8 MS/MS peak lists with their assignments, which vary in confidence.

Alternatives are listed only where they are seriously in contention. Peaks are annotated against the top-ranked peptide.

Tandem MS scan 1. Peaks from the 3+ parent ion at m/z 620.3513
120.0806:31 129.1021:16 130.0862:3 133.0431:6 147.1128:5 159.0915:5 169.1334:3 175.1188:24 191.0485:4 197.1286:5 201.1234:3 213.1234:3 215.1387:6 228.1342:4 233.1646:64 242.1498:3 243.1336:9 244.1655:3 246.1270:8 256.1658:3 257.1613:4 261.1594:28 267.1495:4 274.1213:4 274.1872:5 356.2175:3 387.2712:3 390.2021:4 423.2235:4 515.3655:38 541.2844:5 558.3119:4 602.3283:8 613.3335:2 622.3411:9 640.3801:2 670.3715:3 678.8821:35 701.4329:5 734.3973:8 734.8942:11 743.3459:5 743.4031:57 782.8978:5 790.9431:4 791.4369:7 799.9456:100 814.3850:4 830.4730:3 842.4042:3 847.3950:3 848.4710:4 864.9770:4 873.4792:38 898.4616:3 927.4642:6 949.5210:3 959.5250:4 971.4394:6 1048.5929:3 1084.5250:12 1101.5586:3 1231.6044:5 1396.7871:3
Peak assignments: 175.12 -> y(1), 274.19 -> y(2), 387.27 -> y(3), 515.37 -> y(4), 701.43 -> y(6), 830.47 -> y(7), 558.31 -> y(9)²⁺, 622.34 -> y(10)²⁺, 678.88 -> y(11)²⁺, 743.40 -> y(12)²⁺, 799.95 -> y(13)²⁺, 873.48 -> y(14)²⁺, 261.16 -> b(2), 257.16 -> y(2)-NH3, 613.33 -> y(10)-H2O²⁺, 670.37 -> y(11)-NH3²⁺, 734.40 -> y(12)-H2O²⁺, 734.89 -> y(12)-NH3²⁺, 790.94 -> y(13)-H2O²⁺, 791.44 -> y(13)-NH3²⁺, 233.16 -> a(2), 215.14 -> IE-CO internal, 242.15 -> LQ internal, 243.13 -> IE internal, 356.22 -> IEL internal, 390.20 -> FIE internal, 120.08 -> Imm-F
Peptide: LFIELQREEADKLVR (near certain)

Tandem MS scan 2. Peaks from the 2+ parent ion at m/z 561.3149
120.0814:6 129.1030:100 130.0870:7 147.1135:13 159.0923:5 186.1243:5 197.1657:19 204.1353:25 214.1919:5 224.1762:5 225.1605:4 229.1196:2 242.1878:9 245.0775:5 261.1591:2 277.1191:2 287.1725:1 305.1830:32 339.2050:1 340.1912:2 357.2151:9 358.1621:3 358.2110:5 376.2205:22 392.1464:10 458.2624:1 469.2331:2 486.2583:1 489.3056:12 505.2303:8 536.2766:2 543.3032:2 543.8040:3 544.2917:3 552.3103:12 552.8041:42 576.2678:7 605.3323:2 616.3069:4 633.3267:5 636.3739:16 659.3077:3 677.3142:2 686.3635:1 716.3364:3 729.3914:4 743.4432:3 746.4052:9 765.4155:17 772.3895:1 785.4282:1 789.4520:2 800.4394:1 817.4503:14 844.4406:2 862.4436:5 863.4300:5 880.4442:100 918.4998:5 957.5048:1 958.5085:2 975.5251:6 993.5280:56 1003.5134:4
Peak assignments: 147.11 -> y(1), 204.14 -> y(2), 305.18 -> y(3), 376.22 -> y(4), 489.31 -> y(5), 636.37 -> y(6), 765.42 -> y(7), 880.44 -> y(8), 993.53 -> y(9), 242.19 -> b(2), 357.22 -> b(3), 486.26 -> b(4), 633.33 -> b(5), 746.41 -> b(6), 817.45 -> b(7), 918.50 -> b(8), 975.53 -> b(9), 129.10 -> y(1)-H2O, 130.09 -> y(1)-NH3, 186.12 -> y(2)-H2O, 287.17 -> y(3)-H2O, 358.21 -> y(4)-H2O, 224.18 -> b(2)-H2O, 225.16 -> b(2)-NH3, 339.21 -> b(3)-H2O, 340.19 -> b(3)-NH3, 469.23 -> b(4)-NH3, 616.31 -> b(5)-NH3, 729.39 -> b(6)-NH3, 957.50 -> b(9)-H2O, 214.19 -> a(2), 458.26 -> a(4), 605.33 -> a(5), 789.45 -> a(7), 552.31 -> precursor-H2O²⁺, 552.80 -> precursor-NH3²⁺, 229.12 -> ID internal, 245.08 -> DE internal, 261.16 -> FL internal, 277.12 -> EF internal, 358.16 -> IDE internal, 392.15 -> DEF internal, 505.23 -> IDEF internal, 120.08 -> Imm-F, 958.51 -> b(9)-H2O M+1
Peptide: KIDEFLATGK (near certain)

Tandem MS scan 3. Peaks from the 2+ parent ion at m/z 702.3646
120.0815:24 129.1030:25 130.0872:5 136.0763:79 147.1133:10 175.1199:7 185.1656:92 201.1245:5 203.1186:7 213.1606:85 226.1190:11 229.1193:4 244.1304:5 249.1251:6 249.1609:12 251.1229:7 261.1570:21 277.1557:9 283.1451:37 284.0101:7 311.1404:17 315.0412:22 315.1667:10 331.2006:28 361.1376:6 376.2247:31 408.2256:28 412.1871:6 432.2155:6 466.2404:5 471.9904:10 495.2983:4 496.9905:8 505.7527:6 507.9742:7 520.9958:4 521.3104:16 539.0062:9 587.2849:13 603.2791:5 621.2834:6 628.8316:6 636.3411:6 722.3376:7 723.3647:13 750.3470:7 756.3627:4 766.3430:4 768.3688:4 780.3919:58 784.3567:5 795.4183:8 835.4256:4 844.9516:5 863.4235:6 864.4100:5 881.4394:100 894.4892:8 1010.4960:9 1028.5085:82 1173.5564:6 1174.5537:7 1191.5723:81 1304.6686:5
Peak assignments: 147.11 -> y(1), 261.16 -> y(2), 408.23 -> y(3), 521.31 -> y(4), 636.34 -> y(5), 723.36 -> y(6), 780.39 -> y(7), 881.44 -> y(8), 1028.51 -> y(9), 1191.57 -> y(10), 1304.67 -> y(11), 213.16 -> b(2), 376.22 -> b(3), 129.10 -> y(1)-H2O, 130.09 -> y(1)-NH3, 244.13 -> y(2)-NH3, 863.42 -> y(8)-H2O, 864.41 -> y(8)-NH3, 432.22 -> y(8)-H2O²⁺, 1010.50 -> y(9)-H2O, 505.75 -> y(9)-H2O²⁺, 1173.56 -> y(10)-H2O, 1174.55 -> y(10)-NH3, 587.28 -> y(10)-H2O²⁺, 185.17 -> a(2), 201.12 -> DI-CO internal, 229.12 -> DI internal, 249.13 -> FT internal, 249.16 -> LY-CO internal, 277.16 -> LY internal, 283.15 -> YF-CO internal, 311.14 -> YF internal, 361.14 -> TGSD internal, 412.19 -> YFT internal, 120.08 -> Imm-F, 136.08 -> Imm-Y
Peptide: VLYFTGSDIFNK (near certain)

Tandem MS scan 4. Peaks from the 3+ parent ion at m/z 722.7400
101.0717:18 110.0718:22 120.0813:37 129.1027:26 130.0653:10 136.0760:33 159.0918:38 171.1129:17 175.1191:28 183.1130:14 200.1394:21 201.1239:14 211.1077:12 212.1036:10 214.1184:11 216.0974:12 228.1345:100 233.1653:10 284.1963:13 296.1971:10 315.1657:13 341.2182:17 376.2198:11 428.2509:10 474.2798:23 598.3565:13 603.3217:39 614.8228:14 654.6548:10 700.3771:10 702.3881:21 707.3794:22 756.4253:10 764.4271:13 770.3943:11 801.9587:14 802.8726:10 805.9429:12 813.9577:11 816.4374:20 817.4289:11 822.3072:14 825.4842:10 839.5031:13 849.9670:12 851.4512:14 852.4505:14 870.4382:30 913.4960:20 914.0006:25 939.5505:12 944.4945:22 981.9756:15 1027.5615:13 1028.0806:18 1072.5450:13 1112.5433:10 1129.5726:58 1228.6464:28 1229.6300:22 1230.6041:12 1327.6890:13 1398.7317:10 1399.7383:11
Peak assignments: 1228.65 -> y(11), 756.43 -> y(14)²⁺, 913.50 -> y(17)²⁺, 228.13 -> b(2), 341.22 -> b(3), 428.25 -> b(4), 839.50 -> b(8), 211.11 -> b(2)-NH3, 200.14 -> a(2), 101.07 -> Imm-Q, 914.00 -> y(17)²⁺ M+1
Peptide: INISQVIAVVGQQN[Deamidated]VEGKRI (toss-up); else INISQVIAVVGQQ[Deamidated]NVEGKRI (long shot); else INISQVIAVVGQ[Deamidated]QNVEGKRI (long shot)
The site of the modification is ambiguous.

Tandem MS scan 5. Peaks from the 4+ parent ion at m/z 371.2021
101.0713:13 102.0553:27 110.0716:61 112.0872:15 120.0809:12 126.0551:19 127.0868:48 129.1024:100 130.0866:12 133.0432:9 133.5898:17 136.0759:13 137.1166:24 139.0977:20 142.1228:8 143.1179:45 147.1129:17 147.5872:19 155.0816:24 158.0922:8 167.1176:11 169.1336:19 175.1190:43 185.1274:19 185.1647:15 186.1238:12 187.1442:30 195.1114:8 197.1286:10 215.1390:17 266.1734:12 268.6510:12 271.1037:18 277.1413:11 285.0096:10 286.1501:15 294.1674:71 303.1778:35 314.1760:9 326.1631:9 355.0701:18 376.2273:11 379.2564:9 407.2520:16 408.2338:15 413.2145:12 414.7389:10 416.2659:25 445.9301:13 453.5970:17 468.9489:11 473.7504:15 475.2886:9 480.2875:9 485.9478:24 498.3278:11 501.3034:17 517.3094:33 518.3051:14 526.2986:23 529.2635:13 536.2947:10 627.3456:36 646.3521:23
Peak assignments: 175.12 -> y(1), 303.18 -> y(2), 416.27 -> y(3), 517.31 -> y(4), 646.35 -> y(5), 473.75 -> y(8)²⁺, 294.17 -> b(2), 147.59 -> b(2)²⁺, 407.25 -> b(3), 536.29 -> b(4), 268.65 -> b(4)²⁺, 326.16 -> b(5)²⁺, 158.09 -> y(1)-NH3, 286.15 -> y(2)-NH3, 529.26 -> y(9)-H2O²⁺, 277.14 -> b(2)-NH3, 266.17 -> a(2), 379.26 -> a(3), 101.07 -> Imm-Q, 102.06 -> Imm-E, 110.07 -> Imm-H, 112.09 -> Imm-R-NH3
Peptide: RHLEN[Deamidated]GKETLQR (near certain)

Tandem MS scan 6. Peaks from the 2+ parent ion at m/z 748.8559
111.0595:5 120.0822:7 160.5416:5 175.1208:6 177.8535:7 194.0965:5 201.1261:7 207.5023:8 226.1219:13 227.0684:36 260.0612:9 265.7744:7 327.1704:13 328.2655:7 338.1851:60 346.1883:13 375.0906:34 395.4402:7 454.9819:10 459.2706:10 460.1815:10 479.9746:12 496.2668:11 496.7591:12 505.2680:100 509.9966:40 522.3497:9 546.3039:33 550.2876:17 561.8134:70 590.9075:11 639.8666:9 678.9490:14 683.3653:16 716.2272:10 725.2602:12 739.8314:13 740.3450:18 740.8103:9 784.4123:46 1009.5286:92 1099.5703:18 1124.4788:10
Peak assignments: 175.12 -> y(1), 346.19 -> y(3), 459.27 -> y(4), 546.30 -> y(5), 683.37 -> y(6), 784.41 -> y(7), 1009.53 -> y(9), 505.27 -> y(9)²⁺, 561.81 -> y(10)²⁺, 496.27 -> y(9)-H2O²⁺, 496.76 -> y(9)-NH3²⁺, 740.35 -> precursor-NH3²⁺, 201.13 -> SL internal, 226.12 -> PQ internal, 327.17 -> PQT internal, 338.19 -> HSL internal
Peptide: [Acetyl]-GC[Carbamidomethyl]DLPQTHSLGNR (near certain)

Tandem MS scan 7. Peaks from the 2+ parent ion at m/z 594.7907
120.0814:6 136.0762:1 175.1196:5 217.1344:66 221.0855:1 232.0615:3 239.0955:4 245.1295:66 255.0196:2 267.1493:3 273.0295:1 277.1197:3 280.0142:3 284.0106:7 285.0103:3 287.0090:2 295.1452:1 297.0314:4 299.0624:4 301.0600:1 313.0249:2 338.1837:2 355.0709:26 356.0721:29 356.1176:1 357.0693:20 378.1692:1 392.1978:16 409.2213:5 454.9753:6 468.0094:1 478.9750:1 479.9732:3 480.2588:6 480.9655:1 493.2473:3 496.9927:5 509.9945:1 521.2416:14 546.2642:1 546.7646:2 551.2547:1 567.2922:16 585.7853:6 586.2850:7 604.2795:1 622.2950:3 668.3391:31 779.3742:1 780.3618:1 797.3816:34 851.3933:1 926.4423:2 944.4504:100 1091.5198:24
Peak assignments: 175.12 -> y(1), 338.18 -> y(2), 409.22 -> y(3), 480.26 -> y(4), 567.29 -> y(5), 668.34 -> y(6), 797.38 -> y(7), 944.45 -> y(8), 1091.52 -> y(9), 546.26 -> y(9)²⁺, 245.13 -> b(2), 392.20 -> b(3), 521.24 -> b(4), 622.30 -> b(5), 780.36 -> b(7), 851.39 -> b(8), 779.37 -> y(7)-H2O, 926.44 -> y(8)-H2O, 604.28 -> b(5)-H2O, 217.13 -> a(2), 493.25 -> a(4), 585.79 -> precursor-H2O²⁺, 267.15 -> FF-CO internal, 277.12 -> FE internal, 295.15 -> FF internal, 378.17 -> FET internal, 120.08 -> Imm-F, 136.08 -> Imm-Y, 586.29 -> precursor-H2O²⁺ M+1
Peptide: PFFETSAAYR (near certain)

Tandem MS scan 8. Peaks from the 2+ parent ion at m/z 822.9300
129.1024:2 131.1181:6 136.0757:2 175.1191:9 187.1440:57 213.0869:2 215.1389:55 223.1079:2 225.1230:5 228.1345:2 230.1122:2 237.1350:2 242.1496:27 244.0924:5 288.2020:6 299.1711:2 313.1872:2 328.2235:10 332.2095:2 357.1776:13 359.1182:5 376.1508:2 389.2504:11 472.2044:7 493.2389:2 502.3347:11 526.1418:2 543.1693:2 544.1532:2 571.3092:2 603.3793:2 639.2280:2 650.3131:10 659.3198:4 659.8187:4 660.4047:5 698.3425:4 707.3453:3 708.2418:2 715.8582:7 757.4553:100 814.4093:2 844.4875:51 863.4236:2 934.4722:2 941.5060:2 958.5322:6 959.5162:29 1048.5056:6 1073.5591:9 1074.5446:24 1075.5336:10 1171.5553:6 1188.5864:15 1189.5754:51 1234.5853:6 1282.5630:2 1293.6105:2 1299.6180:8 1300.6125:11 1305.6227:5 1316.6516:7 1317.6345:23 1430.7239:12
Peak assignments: 175.12 -> y(1), 288.20 -> y(2), 389.25 -> y(3), 502.33 -> y(4), 603.38 -> y(5), 660.40 -> y(6), 757.46 -> y(7), 844.49 -> y(8), 959.52 -> y(9), 1074.54 -> y(10), 1189.58 -> y(11), 1317.63 -> y(12), 659.32 -> y(12)²⁺, 1430.72 -> y(13), 715.86 -> y(13)²⁺, 215.14 -> b(2), 328.22 -> b(3), 571.31 -> b(5), 941.51 -> y(9)-H2O, 1171.56 -> y(11)-H2O, 1299.62 -> y(12)-H2O, 1300.61 -> y(12)-NH3, 650.31 -> y(12)-H2O²⁺, 707.35 -> y(13)-NH3²⁺, 187.14 -> a(2), 814.41 -> precursor-NH3²⁺, 242.15 -> LQ internal, 244.09 -> QD internal, 357.18 -> LQD internal, 359.12 -> QDD internal, 472.20 -> LQDD internal, 659.82 -> y(12)²⁺ M+1
Peptide: TILQDDN[Deamidated]SPGTLTLR (very likely)

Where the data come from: The sample comes from Homo sapiens. Fragmentation method: HCD.